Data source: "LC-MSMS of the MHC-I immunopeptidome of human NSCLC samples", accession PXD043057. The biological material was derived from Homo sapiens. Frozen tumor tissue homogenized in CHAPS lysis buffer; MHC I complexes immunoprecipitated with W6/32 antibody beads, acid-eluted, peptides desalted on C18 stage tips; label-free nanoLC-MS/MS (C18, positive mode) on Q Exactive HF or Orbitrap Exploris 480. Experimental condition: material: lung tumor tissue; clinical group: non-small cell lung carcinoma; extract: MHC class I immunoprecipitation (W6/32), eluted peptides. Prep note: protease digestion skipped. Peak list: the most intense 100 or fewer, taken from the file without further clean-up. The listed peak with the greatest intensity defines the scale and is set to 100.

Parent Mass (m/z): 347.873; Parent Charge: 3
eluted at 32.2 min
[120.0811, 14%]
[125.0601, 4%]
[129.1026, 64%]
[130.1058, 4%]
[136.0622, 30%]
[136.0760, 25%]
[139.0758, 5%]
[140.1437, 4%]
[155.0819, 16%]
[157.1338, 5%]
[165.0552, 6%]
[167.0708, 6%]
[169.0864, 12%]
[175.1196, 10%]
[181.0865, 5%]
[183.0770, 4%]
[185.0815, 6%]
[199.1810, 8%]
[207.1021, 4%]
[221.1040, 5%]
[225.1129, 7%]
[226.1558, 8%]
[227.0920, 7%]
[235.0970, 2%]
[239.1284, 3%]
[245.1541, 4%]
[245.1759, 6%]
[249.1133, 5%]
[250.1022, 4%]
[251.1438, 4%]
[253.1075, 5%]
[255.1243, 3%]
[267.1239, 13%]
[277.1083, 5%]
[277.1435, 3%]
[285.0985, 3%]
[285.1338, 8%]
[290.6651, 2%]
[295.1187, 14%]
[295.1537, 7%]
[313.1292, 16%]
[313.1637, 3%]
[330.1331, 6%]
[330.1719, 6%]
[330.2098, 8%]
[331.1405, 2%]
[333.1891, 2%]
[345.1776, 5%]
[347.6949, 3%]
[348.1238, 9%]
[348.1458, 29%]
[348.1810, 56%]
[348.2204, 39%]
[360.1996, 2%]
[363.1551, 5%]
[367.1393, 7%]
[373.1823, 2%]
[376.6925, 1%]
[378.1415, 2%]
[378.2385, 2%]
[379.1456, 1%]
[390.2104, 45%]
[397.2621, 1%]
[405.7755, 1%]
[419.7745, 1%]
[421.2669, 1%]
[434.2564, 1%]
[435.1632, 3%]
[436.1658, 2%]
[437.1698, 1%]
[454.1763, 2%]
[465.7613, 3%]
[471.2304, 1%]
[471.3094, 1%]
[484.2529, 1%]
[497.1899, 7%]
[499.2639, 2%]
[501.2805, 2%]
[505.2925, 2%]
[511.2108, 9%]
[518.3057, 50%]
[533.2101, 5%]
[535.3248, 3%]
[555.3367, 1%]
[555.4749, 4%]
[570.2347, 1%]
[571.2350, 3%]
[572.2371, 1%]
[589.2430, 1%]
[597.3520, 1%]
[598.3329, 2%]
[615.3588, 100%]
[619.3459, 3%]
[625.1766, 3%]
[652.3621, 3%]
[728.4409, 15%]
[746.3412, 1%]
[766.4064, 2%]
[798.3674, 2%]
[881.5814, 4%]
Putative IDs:
* EAILPKGSAR (99%)
Calculated monoisotopic mass: 1040.5978 Da; Matched intensity: 28%; Backbone bonds with an ion: 7 of 9; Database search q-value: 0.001; From protein: E1A-binding protein p400 (EP400, Q96L91); Neutral mass: 1040.597 Da
Assignments: y1 175.1196 | b2-H2O 183.0770 | y5-NH3++ 251.1438 | y3 333.1891 | y4-NH3 373.1823 | y4 390.2104 | y8++ 421.2669 | y5-NH3 501.2805 | y5 518.3057 | y6-H2O 597.3520 | y6-NH3 598.3329 | y6 615.3588 | y7 728.4409